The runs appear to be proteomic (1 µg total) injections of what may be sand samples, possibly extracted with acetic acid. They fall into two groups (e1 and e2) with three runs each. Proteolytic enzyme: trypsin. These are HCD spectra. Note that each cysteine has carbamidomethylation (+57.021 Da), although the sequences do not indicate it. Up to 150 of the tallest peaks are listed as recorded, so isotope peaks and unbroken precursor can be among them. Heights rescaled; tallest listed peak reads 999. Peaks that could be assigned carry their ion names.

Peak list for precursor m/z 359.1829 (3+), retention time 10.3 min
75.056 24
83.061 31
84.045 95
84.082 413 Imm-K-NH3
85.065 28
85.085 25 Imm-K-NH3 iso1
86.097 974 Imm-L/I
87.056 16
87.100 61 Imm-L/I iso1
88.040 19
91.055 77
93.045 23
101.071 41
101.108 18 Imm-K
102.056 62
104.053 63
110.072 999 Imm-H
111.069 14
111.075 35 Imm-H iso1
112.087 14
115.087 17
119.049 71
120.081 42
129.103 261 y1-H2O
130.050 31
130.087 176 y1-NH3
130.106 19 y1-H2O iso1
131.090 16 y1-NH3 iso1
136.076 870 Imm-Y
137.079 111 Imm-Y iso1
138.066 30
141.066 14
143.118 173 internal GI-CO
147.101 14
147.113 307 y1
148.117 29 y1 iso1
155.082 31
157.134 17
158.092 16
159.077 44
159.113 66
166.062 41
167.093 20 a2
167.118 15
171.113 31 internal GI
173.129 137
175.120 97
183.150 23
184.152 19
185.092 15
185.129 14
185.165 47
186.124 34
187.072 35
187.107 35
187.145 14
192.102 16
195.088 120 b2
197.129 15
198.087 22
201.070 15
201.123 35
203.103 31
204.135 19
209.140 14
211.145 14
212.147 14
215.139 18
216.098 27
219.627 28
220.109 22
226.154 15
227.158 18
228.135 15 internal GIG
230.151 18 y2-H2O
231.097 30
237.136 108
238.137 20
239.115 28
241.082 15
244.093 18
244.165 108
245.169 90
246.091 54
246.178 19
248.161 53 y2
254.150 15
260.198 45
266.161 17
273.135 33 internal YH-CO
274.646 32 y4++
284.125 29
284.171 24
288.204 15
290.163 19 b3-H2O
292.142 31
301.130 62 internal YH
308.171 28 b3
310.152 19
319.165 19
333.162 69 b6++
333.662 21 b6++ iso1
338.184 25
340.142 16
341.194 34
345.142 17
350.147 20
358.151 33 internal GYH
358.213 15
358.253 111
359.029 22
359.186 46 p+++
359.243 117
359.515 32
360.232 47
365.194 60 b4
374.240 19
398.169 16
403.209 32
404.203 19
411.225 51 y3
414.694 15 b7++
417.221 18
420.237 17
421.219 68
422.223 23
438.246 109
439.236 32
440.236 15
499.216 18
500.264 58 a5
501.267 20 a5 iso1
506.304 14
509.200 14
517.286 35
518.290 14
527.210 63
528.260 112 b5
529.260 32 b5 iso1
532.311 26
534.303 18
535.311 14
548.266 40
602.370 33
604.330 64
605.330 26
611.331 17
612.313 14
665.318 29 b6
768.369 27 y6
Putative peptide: HGIGYHYTK
Probability: 99%
Modifications: none
Chemical formula: C50H70N14O13
Monoisotopic mass: 1074.5247 Da
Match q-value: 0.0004
Termini: one end was not made by the enzyme
Stretches of unproven order: H1-G2